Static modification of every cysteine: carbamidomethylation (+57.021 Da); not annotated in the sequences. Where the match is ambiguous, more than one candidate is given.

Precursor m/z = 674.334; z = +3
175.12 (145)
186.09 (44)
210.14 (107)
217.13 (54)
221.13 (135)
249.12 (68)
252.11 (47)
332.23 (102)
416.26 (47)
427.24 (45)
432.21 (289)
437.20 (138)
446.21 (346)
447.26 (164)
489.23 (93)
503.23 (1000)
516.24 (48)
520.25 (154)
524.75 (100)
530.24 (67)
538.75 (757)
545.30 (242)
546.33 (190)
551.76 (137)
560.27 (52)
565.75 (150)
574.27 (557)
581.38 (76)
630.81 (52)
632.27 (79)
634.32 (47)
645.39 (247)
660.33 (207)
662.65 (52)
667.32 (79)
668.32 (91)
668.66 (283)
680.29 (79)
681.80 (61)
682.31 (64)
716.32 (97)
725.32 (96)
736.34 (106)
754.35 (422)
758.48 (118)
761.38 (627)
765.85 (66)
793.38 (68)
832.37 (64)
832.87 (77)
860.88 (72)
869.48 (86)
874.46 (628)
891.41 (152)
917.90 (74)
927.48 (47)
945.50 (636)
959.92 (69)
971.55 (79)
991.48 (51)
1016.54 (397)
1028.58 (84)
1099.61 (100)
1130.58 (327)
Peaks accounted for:
175.12	y1
186.09	internal-NA
252.11	internal-HN
416.26	y3
437.20	b7-H2O++
446.21	b7++
503.23	b8++
520.25	b4
530.24	b9-NH3++
538.75	b9++
545.30	y4
565.75	b10-NH3++
574.27	b10++
630.81	b11++
634.32	y11++
660.33	y5
667.32	b5
668.32	parent-H2O+++
668.66	parent-NH3+++
736.34	b6-H2O
754.35	b6
761.38	y6
874.46	y7
891.41	b7
927.48	y8-H2O
945.50	y8
1016.54	y9
1130.58	y10
Leading candidate: TRFDFSHNAALTDEQIR [99%]
Modifications: none | Chemical formula: C87H133N27O29 | Calculated mass: 2019.9763 Da | Share of listed intensity explained: 69% | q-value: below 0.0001 | Protein's organism: Cupriavidus necator | Residues whose order the peaks leave open: T1-D4, Q15-I16

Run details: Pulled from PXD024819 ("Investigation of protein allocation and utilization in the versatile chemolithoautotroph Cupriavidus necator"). Sample species: Cupriavidus necator H16. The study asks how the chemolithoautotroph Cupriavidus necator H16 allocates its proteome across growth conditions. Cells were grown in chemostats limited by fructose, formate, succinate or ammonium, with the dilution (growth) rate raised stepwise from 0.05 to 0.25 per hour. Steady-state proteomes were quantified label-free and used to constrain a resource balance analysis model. Sample details: strain: H16 (DSM 428); genome: GCA_000009285.2; material: whole cells; setting: chemostat steady state; medium: minimal medium, ammonium limitation (fructose carbon source); dilution rate: 0.25 per hour. The sample was digested using trypsin. Run on Q Exactive HF, fragmented with HCD.